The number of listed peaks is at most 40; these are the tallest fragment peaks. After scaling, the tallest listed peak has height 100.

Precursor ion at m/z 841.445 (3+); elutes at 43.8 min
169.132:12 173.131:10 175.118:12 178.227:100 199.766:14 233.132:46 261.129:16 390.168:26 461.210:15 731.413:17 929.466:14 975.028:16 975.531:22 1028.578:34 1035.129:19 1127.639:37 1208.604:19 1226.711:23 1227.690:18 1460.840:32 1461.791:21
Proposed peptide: M[Oxidation]LEALGM[Oxidation]GNLPHVVVQTTPVEVR [90%]
Elemental formula: C109H184N30O34S2
Explained intensity: 53%
Bond coverage: 9 of 22
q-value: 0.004
Protein: Uncharacterized protein (I4F81_009395, A0ACC3CAR8)
Residues: 105-127
Precursor neutral mass: 2521.313 Da
Residues whose order the peaks leave open: M1-L2, G6-L10, P11-H12, V15-V22
Interpreted peaks: 175.118: y1, 233.132: a2, 261.129: b2, 390.168: b3, 461.210: b4, 975.028: y18++, 975.531: y18++ M+1, 1028.578: y9, 1127.639: y10, 1226.711: y11, 1460.840: y13

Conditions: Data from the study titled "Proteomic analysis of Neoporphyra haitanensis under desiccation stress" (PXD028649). The sample originates from Pyropia haitanensis. The sample: material: thalli; treatment: hydrated (control). Proteins were cut into peptides with trypsin. Instrument: Orbitrap Fusion Lumos; fragmentation: HCD.